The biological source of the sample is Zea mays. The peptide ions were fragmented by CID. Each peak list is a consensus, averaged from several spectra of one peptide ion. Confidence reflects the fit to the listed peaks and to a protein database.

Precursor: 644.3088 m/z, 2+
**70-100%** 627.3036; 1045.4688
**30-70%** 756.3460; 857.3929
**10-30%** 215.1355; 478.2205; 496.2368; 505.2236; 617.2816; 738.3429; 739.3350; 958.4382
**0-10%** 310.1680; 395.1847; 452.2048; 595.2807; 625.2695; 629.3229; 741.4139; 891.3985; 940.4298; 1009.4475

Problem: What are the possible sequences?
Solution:
1) EISTTEPGYYK [near certain]

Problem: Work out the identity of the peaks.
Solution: [(215.1355, "a2"), (310.1680, "y2"), (627.3036, "y5"), (756.3460, "y6"), (857.3929, "y7"), (940.4298, "y8-H2O"), (958.4382, "y8"), (1045.4688, "y9")]

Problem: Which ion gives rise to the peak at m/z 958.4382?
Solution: The peak at m/z 958.4382 is the ion y8, which here means the last 8 residues (TTEPGYYK), charge 1+.

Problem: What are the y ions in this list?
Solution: y2, y5, y6, y7, y8 and y9.